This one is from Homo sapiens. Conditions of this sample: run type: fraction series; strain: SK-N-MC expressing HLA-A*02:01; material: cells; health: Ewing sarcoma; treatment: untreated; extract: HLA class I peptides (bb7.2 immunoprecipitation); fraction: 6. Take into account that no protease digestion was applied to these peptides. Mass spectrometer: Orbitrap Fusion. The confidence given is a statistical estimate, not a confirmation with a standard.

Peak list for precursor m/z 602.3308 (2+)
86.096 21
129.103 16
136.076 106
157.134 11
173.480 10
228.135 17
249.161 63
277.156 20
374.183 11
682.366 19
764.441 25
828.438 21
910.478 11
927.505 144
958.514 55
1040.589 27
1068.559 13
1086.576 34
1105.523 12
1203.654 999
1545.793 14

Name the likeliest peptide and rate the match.
YLYARYKQV
Posterior probability: 99%
Also possible: none in contention

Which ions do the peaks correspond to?
imm(L/I) (86.096); imm(Y) (136.076); y2-H2O+ (228.135); a2+ (249.161); b2+ (277.156); y6+ (764.441); y7-NH3+ (910.478); y7+ (927.505); b7+ (958.514); y8+ (1040.589); b8-H2O+ (1068.559); b8+ (1086.576); p+ (1203.654)